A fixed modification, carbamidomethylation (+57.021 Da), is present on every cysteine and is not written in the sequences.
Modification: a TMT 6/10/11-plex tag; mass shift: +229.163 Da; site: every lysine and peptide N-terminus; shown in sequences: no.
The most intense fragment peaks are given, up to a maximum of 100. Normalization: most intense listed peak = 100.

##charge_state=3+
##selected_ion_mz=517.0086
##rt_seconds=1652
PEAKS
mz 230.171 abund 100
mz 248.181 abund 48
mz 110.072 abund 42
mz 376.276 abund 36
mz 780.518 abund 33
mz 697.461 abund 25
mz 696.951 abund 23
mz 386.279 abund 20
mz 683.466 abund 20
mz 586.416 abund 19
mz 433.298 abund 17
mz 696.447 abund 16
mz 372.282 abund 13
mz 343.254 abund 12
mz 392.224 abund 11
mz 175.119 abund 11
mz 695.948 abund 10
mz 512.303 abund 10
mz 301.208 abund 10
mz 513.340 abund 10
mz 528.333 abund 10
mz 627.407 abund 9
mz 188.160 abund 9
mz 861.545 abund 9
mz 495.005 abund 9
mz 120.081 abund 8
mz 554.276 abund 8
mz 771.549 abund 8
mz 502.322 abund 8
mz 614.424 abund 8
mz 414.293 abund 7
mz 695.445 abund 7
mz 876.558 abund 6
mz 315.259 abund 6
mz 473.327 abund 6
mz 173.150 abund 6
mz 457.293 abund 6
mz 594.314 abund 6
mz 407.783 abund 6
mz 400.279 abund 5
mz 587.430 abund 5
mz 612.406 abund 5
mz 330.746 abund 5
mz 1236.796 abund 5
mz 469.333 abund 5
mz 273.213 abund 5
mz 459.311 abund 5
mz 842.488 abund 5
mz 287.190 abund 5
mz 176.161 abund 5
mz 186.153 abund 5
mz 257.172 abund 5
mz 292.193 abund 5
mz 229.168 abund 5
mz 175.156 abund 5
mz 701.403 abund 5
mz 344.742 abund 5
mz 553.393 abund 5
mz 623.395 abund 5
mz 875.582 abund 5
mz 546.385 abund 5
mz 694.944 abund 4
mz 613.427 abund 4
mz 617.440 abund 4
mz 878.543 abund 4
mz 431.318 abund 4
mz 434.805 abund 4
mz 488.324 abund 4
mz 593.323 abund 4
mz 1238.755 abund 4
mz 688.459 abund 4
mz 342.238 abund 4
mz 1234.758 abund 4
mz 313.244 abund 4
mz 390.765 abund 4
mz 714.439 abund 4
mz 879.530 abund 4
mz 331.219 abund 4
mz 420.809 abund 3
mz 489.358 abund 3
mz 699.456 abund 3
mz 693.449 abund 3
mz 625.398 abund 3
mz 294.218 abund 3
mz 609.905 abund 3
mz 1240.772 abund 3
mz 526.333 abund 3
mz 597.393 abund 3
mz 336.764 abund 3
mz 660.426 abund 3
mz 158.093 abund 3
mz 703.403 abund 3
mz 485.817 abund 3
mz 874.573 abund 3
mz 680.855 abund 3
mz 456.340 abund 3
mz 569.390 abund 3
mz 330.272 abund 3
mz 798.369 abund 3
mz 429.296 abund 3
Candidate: TKPAFIGK - strong
PTMs: only the fixed ones | Elemental formula: C65[13C]12H128N13[15N]3O16 | Cleavages seen: 6 of 7 | Protein: Receptor-type tyrosine-protein phosphatase delta (PTPRD, P23468) | Protein's organism: Homo sapiens | Neutral mass: 1548.004 Da | Order taken from the database: P3-A4
Peak assignments:
mz,ion
120.081,immonium F
230.171,whole tag
331.219,b1+
344.742,b2++
376.276,y1+
433.298,y2+
502.322,b5++
546.385,y3+
609.905,y7++
693.449,y4+
861.545,y6+
Probable second peptide in the scan: ALKPPPIK [z=3] - b2+ 414.293, y2+ 489.358, y3+ 586.416, y4+ 683.466, b3+ 771.549, y5+ 780.518

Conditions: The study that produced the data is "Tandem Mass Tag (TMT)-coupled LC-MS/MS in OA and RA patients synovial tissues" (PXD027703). The sample was sourced from Homo sapiens. Sample details: run type: fraction series; material: synovial tissue; mixed groups: rheumatoid arthritis pools and osteoarthritis pools; extract: high pH reversed-phase peptide fraction. enzyme=trypsin. Instrument and fragmentation method: Q Exactive, HCD.